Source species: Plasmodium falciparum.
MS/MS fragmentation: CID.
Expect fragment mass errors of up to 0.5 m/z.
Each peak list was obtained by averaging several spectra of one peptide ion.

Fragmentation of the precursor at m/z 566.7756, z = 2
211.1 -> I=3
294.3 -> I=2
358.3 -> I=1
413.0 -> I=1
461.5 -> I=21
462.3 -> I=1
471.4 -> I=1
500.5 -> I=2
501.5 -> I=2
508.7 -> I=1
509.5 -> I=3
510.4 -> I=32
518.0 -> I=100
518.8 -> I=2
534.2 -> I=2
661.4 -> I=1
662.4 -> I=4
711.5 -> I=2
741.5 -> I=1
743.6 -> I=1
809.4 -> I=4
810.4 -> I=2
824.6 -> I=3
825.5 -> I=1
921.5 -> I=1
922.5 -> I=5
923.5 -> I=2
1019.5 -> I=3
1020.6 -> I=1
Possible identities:
1. IPLFS(+79.97)NSFK | 75%
2. IPLFSNS(+79.97)FK | 25%
Ion assignments, taking the likeliest candidate: parent-H3PO4++ = 518.0, y8++ = 510.4, y8-H3PO4++ = 461.5, y7 = 922.5, y6 = 809.4, y5 = 662.4, y7-H3PO4 = 824.6, b2 = 211.1, y8 = 1019.5, y6-H3PO4 = 711.5, y6 M+1 = 810.4, y7 M+1 = 923.5, y2 = 294.3, y8-H3PO4 = 921.5, b7-H3PO4 = 741.5, y8 M+1 = 1020.6, b4 = 471.4, y7-H3PO4 M+1 = 825.5